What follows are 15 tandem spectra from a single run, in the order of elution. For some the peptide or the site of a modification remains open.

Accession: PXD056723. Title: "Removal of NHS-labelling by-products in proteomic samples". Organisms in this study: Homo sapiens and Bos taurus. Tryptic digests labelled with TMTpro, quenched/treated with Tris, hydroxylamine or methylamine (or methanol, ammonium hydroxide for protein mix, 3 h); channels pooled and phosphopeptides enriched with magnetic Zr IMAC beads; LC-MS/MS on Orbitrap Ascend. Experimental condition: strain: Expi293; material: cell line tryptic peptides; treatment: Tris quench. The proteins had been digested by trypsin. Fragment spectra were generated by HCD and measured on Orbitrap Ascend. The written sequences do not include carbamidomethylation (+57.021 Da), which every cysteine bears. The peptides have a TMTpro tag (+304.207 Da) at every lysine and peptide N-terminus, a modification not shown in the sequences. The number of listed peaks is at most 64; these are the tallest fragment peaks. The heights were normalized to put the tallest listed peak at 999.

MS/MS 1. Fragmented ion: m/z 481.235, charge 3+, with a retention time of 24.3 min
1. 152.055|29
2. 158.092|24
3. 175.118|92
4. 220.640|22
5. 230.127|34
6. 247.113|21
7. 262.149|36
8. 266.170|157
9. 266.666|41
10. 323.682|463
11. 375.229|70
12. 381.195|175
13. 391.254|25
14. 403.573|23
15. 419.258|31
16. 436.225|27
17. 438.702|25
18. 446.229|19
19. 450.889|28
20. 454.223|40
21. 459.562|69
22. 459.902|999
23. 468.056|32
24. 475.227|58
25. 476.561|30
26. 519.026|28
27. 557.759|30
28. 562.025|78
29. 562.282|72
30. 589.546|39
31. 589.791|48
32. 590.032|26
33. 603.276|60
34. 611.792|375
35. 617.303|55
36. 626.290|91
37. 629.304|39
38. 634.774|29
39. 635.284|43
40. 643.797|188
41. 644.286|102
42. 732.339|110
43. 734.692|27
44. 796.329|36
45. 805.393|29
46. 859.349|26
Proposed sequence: NM(ox)DDDRLSR, 0.50; or NM(ox)DDDRISR, 0.50
These differ only by I and L, which have the same mass.
Peak labels (top candidate):
* 158.092 = y1-NH3
* 175.118 = y1
* 262.149 = y2
* 266.170 = y4++
* 323.682 = y5++
* 375.229 = y3
* 381.195 = y6++
* 391.254 = a1
* 419.258 = b1
* 459.902 = precursor-CH4SO+++
* 475.227 = precursor-H2O+++
* 732.339 = b4-CH4SO
* 796.329 = b4

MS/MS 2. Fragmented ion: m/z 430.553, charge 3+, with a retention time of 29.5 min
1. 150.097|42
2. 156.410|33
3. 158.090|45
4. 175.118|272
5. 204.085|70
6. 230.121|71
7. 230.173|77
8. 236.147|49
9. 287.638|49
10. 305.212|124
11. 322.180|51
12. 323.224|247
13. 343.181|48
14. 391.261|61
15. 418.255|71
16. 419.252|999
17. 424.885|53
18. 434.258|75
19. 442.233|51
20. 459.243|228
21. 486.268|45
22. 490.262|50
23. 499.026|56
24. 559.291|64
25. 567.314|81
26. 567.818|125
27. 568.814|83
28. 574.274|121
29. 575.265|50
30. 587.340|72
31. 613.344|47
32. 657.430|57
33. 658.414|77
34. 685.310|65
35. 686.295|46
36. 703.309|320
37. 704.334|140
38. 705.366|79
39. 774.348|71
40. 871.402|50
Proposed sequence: NPAEDHFR, 0.99
Molecular formula: C50[13C]7H85N15[15N]2O17
Intensity explained: 59%
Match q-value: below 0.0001
Peak labels:
* 158.090 = y1-NH3
* 175.118 = y1
* 230.121 = y3++
* 287.638 = y4++
* 305.212 = whole tag
* 322.180 = y2
* 391.261 = a1
* 419.252 = b1
* 459.243 = y3
* 574.274 = y4
* 587.340 = b3
* 685.310 = y5-H2O
* 703.309 = y5
* 774.348 = y6
* 871.402 = y7

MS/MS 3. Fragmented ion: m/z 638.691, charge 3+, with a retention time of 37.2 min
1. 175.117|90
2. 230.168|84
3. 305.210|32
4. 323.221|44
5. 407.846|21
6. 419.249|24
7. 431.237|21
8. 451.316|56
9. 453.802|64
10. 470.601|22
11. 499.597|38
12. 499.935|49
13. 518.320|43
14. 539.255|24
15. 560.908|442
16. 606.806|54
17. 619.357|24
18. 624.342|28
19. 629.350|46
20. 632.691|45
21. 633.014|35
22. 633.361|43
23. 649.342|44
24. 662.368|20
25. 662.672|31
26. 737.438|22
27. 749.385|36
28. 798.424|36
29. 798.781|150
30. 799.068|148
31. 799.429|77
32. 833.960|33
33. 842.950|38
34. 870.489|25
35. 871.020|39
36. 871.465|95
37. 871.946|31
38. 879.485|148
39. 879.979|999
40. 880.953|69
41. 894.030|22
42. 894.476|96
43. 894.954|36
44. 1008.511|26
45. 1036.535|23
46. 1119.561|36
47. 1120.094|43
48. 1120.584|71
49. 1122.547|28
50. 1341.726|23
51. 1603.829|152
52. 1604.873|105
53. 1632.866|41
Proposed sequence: NTETEESLVKR, 0.90
Molecular formula: C69[13C]14H142N18[15N]4O28
Intensity explained: 11%
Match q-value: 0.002
Peak labels:
* 175.117 = y1
* 305.210 = whole tag
* 419.249 = b1
* 453.802 = y5++
* 518.320 = y6++
* 632.691 = precursor-H2O+++
* 633.014 = precursor-NH3+++
* 633.361 = y8++
* 649.342 = b3
* 870.489 = b10++

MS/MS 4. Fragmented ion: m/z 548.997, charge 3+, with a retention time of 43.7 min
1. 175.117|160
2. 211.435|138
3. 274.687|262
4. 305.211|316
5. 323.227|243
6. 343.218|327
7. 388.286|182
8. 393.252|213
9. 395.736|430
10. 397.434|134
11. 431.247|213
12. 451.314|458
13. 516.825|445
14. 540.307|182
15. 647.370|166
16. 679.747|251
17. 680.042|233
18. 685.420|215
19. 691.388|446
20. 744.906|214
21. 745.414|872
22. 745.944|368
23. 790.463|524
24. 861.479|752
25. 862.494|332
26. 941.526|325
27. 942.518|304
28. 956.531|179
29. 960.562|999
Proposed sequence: TDGLVAVHPK, 0.99
Molecular formula: C62[13C]14H127N15[15N]4O20
Intensity explained: 45%
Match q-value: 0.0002
Peak labels:
* 274.687 = y2++
* 305.211 = whole tag
* 343.218 = y3++
* 451.314 = y1
* 540.307 = b8-H2O++
* 685.420 = y3
* 691.388 = b4
* 790.463 = b5
* 861.479 = b6
* 960.562 = b7

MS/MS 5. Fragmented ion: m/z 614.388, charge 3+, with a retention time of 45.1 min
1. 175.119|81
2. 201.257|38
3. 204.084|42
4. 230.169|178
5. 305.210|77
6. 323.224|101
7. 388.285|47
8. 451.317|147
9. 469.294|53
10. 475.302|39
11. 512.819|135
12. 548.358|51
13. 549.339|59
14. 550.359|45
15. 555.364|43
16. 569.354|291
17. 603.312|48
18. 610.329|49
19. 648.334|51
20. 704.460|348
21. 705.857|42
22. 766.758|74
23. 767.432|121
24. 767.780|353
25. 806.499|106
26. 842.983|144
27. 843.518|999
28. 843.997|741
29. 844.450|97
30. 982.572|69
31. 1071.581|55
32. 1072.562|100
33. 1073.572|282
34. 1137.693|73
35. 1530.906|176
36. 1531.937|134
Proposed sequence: EKASLPGVK, 0.95
Molecular formula: C65[13C]21H148N14[15N]6O22
Intensity explained: 20%
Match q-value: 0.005
Peak labels:
* 305.210 = whole tag
* 451.317 = y1
* 469.294 = b3++
* 512.819 = b4++
* 569.354 = b5++
* 704.460 = y4
* 1137.693 = b5

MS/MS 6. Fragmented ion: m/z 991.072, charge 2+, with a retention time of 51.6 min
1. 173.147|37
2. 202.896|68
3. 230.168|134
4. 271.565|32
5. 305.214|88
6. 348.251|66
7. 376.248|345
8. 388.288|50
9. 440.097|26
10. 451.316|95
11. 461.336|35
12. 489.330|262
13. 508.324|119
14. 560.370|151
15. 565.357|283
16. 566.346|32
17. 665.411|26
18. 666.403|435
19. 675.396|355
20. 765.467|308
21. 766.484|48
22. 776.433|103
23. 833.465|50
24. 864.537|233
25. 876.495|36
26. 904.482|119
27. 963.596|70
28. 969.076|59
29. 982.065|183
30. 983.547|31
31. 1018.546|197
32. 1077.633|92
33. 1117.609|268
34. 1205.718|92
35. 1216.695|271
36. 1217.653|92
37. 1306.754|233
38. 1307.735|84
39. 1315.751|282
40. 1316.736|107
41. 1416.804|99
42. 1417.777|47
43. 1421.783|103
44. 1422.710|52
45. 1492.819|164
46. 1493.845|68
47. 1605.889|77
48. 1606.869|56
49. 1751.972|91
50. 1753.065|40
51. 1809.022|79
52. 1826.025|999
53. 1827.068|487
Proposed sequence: AIADTGANVVVTGGK, 0.99
Molecular formula: C74[13C]14H151N19[15N]4O27
Intensity explained: 64%
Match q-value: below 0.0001
Peak labels:
* 305.214 = whole tag
* 348.251 = a1
* 376.248 = b1
* 451.316 = y1
* 461.336 = a2
* 489.330 = b2
* 560.370 = b3
* 565.357 = y3
* 566.346 = y9-NH3++
* 666.403 = y4
* 675.396 = b4
* 765.467 = y5
* 776.433 = b5
* 833.465 = b6
* 864.537 = y6
* 904.482 = b7
* 963.596 = y7
* 982.065 = precursor-H2O++
* 1018.546 = b8
* 1077.633 = y8
* 1117.609 = b9
* 1205.718 = y10
* 1216.695 = b10
* 1306.754 = y11
* 1315.751 = b11
* 1416.804 = b12
* 1421.783 = y12
* 1492.819 = y13
* 1605.889 = y14

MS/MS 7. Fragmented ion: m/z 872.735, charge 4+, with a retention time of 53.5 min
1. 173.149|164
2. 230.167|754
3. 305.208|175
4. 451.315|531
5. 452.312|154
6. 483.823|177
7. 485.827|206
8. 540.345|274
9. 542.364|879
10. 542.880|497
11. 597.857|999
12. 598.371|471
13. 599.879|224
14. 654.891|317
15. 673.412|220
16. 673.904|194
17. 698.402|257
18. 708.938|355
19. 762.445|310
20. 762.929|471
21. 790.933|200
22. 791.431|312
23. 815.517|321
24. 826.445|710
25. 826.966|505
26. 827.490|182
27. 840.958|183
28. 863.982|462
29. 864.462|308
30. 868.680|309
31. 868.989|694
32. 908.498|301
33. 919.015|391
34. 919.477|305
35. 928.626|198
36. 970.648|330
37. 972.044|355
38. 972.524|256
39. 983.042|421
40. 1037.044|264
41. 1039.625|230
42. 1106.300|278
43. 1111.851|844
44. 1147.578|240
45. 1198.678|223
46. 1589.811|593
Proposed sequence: KQTIDNSQGAYQEAFDISKK, 0.99
Molecular formula: C130[13C]28H255N31[15N]8O47
Intensity explained: 44%
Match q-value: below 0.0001
Peak labels:
* 451.315 = y1
* 483.823 = b3++
* 485.827 = y3++
* 540.345 = b4++
* 542.364 = y4++
* 597.857 = b5++
* 599.879 = y5++
* 654.891 = b6++
* 673.412 = y6++
* 698.402 = b7++
* 708.938 = y7++
* 762.445 = b8++
* 790.933 = b9++
* 791.431 = b9++ isotope
* 826.445 = b10++
* 919.015 = y10++
* 970.648 = y3
* 972.044 = b12++
* 983.042 = y12++

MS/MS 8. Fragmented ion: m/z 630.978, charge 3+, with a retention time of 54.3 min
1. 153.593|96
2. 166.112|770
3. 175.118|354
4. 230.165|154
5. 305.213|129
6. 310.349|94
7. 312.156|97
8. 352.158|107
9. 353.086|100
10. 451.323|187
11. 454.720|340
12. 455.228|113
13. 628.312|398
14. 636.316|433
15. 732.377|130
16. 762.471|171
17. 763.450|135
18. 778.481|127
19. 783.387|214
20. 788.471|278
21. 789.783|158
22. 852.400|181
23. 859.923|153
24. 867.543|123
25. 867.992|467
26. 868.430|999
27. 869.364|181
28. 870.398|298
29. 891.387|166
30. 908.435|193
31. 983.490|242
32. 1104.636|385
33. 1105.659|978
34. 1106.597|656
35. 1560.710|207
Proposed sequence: SEDFSLPAYMDRR, 0.90
Molecular formula: C76[13C]7H128N20[15N]2O26S
Intensity explained: 35%
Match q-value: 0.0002
Peak labels:
* 166.112 = y2++
* 175.118 = y1
* 305.213 = whole tag
* 454.720 = y7++
* 628.312 = y10++
* 636.316 = b3
* 783.387 = b4
* 852.400 = b5-H2O
* 908.435 = y7
* 983.490 = b6
* 1560.710 = b11

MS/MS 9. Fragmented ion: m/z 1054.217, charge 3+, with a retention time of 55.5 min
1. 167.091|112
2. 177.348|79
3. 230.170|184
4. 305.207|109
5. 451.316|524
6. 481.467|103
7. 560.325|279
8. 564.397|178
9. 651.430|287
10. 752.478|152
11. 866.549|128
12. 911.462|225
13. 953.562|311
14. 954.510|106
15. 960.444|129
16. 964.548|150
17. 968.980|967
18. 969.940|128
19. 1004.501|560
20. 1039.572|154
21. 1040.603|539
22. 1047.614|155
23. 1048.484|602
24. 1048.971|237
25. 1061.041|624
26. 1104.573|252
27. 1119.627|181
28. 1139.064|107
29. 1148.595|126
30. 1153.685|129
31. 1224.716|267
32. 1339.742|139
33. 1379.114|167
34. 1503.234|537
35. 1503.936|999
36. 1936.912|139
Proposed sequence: VLFRPSDTANSSNQDALSSNTSLK, 0.90
Molecular formula: C122[13C]14H224N34[15N]4O47
Intensity explained: 57%
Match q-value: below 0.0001
Peak labels:
* 451.316 = y1
* 560.325 = b7++
* 564.397 = y2
* 651.430 = y3
* 752.478 = y4
* 911.462 = b14++
* 953.562 = y6
* 968.980 = b15++
* 1004.501 = b16++
* 1040.603 = y7
* 1061.041 = b17++
* 1104.573 = b18++
* 1119.627 = b7
* 1139.064 = b19-H2O++
* 1153.685 = y8
* 1224.716 = y9
* 1339.742 = y10

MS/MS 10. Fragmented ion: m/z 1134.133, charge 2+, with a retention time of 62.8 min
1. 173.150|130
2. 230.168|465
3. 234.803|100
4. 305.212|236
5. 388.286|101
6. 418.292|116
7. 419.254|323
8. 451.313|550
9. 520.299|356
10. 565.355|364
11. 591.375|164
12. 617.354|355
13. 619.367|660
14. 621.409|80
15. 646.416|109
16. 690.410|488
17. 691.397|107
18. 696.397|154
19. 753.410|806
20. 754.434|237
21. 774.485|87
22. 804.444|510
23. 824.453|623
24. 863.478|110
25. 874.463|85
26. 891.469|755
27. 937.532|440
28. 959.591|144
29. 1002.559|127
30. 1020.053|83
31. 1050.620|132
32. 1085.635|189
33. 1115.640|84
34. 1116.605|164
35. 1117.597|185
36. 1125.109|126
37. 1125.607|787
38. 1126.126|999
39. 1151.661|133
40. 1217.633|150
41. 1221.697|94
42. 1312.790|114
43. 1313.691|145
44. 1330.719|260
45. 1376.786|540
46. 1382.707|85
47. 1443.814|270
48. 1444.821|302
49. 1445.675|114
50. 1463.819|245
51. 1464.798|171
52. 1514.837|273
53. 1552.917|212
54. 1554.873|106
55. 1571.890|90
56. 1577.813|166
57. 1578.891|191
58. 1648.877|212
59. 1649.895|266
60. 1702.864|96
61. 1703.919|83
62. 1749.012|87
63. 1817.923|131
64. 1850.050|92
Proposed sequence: NTVANSPQTLLAGMNK, 0.99
Molecular formula: C85[13C]14H169N23[15N]4O30S
Intensity explained: 66%
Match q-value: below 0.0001
Peak labels:
* 305.212 = whole tag
* 419.254 = b1
* 451.313 = y1
* 520.299 = b2
* 565.355 = y2
* 591.375 = a3
* 619.367 = b3
* 690.410 = b4
* 696.397 = y3
* 753.410 = y4
* 804.444 = b5
* 824.453 = y5
* 863.478 = a6
* 874.463 = b6-NH3
* 891.469 = b6
* 937.532 = y6
* 1050.620 = y7
* 1116.605 = b8
* 1125.109 = precursor-H2O++
* 1125.607 = precursor-NH3++
* 1151.661 = y8
* 1217.633 = b9
* 1313.691 = b10-NH3
* 1330.719 = b10
* 1376.786 = y10
* 1443.814 = b11
* 1444.821 = b11 isotope
* 1463.819 = y11
* 1514.837 = b12
* 1554.873 = b13-NH3
* 1571.890 = b13
* 1648.877 = y13
* 1702.864 = b14

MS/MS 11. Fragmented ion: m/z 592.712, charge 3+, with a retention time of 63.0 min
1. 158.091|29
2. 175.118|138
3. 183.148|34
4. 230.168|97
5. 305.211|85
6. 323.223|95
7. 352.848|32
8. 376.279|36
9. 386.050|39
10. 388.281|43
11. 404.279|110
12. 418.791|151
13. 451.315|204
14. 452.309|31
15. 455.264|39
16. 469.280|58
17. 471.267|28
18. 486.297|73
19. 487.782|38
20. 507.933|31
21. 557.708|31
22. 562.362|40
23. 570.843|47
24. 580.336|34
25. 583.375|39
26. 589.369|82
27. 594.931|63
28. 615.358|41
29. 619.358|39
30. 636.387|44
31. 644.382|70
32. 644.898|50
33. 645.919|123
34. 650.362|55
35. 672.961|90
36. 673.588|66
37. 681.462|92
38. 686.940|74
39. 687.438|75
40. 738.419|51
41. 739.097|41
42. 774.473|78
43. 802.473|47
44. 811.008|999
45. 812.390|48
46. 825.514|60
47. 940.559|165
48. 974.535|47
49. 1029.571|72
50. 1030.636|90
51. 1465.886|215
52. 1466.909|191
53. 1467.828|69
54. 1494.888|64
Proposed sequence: VKPPFIPTIR, 0.90
Molecular formula: C73[13C]14H144N16[15N]4O18
Intensity explained: 28%
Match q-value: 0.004
Peak labels:
* 158.091 = y1-NH3
* 175.118 = y1
* 305.211 = whole tag
* 376.279 = a1
* 404.279 = b1
* 418.791 = b2++
* 455.264 = int PPFI
* 469.280 = y4-NH3
* 486.297 = y4
* 589.369 = b5++
* 645.919 = b6++
* 686.940 = y9++
* 687.438 = y9++ isotope
* 774.473 = int KPPF
* 940.559 = y8

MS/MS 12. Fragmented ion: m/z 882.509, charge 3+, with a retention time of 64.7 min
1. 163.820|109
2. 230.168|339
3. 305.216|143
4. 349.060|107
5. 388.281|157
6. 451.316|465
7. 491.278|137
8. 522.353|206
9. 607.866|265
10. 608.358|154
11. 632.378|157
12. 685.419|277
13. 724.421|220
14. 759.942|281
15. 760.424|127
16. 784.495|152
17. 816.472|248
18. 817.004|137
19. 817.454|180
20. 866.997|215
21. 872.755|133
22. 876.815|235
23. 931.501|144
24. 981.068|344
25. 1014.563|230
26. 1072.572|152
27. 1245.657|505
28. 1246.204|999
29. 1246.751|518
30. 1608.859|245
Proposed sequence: GEPEKLGQALTEVYAK, 0.99
Molecular formula: C101[13C]21H200N22[15N]6O35
Intensity explained: 38%
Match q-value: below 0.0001
Peak labels:
* 305.216 = whole tag
* 451.316 = y1
* 491.278 = b2
* 522.353 = y2
* 685.419 = y3
* 724.421 = b8++
* 759.942 = b9++
* 784.495 = y4
* 816.472 = b10++
* 866.997 = b11++
* 981.068 = b13++
* 1014.563 = y6

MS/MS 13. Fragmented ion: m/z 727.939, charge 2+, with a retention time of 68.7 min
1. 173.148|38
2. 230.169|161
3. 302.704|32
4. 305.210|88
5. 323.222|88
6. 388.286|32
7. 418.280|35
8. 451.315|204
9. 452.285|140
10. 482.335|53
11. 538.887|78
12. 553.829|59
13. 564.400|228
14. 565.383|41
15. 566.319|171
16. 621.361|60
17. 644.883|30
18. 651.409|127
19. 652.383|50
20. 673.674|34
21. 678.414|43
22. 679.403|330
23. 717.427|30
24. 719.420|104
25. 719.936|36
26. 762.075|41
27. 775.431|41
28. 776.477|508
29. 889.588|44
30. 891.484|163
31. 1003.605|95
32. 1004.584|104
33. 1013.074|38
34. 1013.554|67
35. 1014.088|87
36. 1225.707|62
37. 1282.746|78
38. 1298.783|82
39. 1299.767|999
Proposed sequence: FNIPDLK, 0.99
Molecular formula: C56[13C]14H113N11[15N]4O17
Intensity explained: 48%
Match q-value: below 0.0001
Peak labels:
* 305.210 = whole tag
* 451.315 = y1
* 452.285 = b1
* 564.400 = y2
* 566.319 = b2
* 651.409 = a3
* 679.403 = b3
* 719.420 = precursor-NH3++
* 776.477 = b4
* 891.484 = b5
* 1003.605 = y6
* 1004.584 = b6

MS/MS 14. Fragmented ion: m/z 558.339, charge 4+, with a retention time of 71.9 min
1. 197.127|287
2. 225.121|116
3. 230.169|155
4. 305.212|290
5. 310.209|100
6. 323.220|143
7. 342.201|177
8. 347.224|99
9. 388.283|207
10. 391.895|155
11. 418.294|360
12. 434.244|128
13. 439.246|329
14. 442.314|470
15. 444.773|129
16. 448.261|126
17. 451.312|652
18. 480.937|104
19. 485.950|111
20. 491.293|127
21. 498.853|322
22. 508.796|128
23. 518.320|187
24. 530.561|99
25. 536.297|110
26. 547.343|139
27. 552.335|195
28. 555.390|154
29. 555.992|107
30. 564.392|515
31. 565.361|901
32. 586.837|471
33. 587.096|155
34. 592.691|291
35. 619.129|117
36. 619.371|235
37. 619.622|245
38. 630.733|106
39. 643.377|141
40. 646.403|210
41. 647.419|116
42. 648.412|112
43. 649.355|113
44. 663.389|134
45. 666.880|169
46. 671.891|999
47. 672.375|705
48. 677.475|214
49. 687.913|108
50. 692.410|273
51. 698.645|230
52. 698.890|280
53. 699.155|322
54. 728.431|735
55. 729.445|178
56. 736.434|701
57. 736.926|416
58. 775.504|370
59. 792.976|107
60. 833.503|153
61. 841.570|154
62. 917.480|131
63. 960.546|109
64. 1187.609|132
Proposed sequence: IFPLLGLHEEGLRK, 0.98
Molecular formula: C92[13C]14H174N22[15N]4O25
Intensity explained: 36%
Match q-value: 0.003
Peak labels:
* 305.212 = whole tag
* 418.294 = b1
* 444.773 = y5-H2O++
* 448.261 = y9+++
* 451.312 = y1
* 485.950 = y10+++
* 547.343 = b2-H2O
* 555.992 = y12+++
* 565.361 = b2
* 586.837 = y7++
* 643.377 = y8++
* 663.389 = y9-NH3++
* 671.891 = y9++
* 728.431 = y10++
* 775.504 = b4
* 833.503 = y12++

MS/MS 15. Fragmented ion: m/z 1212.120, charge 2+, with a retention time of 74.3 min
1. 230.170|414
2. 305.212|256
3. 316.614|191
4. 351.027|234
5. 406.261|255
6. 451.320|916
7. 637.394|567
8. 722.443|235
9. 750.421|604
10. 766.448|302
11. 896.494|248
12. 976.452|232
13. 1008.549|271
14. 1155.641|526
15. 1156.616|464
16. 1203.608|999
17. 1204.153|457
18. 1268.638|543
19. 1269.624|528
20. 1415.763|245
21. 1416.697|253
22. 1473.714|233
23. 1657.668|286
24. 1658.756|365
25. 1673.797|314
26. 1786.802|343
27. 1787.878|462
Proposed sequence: TSSGLGGSTTDFLEEWK, 0.90
Molecular formula: C95[13C]14H169N21[15N]4O36
Intensity explained: 49%
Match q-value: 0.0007
Peak labels:
* 305.212 = whole tag
* 406.261 = b1
* 451.320 = y1
* 637.394 = y2
* 750.421 = b5
* 766.448 = y3
* 1008.549 = y5
* 1155.641 = y6
* 1203.608 = precursor-NH3++
* 1268.638 = b11